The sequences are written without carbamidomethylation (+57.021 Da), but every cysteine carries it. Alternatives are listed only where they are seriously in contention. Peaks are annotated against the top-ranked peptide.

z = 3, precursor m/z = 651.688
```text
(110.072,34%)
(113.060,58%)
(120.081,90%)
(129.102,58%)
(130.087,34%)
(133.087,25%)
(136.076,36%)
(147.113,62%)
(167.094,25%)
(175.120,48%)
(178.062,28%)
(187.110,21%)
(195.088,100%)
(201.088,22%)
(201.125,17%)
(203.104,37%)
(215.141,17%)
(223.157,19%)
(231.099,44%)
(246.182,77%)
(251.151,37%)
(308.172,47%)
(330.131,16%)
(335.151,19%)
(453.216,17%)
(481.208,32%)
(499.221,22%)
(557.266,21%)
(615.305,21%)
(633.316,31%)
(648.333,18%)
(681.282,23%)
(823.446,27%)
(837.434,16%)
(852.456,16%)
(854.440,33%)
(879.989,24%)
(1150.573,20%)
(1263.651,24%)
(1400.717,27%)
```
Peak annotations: 147.113: y1, 246.182: y2, 823.446: y15 2+, 879.989: y16 2+, 195.088: b2, 308.172: b3, 854.440: b16 2+, 129.102: y1-H2O, 130.087: y1-NH3, 633.316: y12-NH3 2+, 167.094: a2, 110.072: immonium H
Sequence: GHLHLLETSIDGILADVK with a sodium ion in place of a proton (+21.982 Da); the site is not settled (0.40)

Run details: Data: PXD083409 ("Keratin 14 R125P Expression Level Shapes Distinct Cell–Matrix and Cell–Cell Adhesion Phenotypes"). The biological source of the sample is Homo sapiens. Sample conditions: material: integrin adhesion complexes from keratinocytes; time: 72 h culture; extract: DTBP-crosslinked integrin adhesion complex isolation, in-gel trypsin digestion. The digesting enzyme was trypsin. Recorded on Q Exactive HF.